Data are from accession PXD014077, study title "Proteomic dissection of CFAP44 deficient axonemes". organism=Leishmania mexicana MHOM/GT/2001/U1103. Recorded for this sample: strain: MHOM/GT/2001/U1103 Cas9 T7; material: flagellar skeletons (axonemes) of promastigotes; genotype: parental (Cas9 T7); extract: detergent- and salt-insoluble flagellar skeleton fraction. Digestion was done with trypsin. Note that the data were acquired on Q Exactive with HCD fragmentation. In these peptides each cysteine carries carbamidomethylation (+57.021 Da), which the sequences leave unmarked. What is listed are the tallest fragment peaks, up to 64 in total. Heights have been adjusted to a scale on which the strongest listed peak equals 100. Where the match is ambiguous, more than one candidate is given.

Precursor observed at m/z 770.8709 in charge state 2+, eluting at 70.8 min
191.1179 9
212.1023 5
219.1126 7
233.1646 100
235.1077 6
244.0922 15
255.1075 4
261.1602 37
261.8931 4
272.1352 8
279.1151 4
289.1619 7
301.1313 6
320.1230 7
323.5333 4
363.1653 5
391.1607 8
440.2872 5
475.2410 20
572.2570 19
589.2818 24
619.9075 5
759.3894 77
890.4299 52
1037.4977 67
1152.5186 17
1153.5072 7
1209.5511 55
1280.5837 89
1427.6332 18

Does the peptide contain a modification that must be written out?
No, there is none to report.

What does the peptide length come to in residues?
A total of 13 residues.

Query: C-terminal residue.
R, that is, arginine.

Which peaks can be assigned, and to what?
y2 +NR: 289.16
y3 +W: 475.24
y4 +N: 589.28
y6 +GI: 759.39
y7 +M: 890.43
y8 +F: 1037.50
y9 +D: 1152.52
y10 +G: 1209.55
y11 +A: 1280.58
b2 +IF: 261.16
y2-NH3: 272.14
y4-NH3: 572.26
a2: 233.16
int. FA-CO: 191.12
int. FA: 219.11
int. AGD: 244.09
int. FM: 279.12
int. NW: 301.13
int. GDF: 320.12
int. FAGD: 391.16

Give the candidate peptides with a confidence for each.
IFAGDFMGINWNR (99%)

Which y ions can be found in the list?
y2, y3, y4, y6, y7, y8, y9, y10 and y11.

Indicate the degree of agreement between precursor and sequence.
-1.3 ppm, based on a calculated m/z of 770.8719.

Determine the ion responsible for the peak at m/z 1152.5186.
m/z 1152.5186 represents y9, namely the last 9 residues (DFMGINWNR), charge 1+.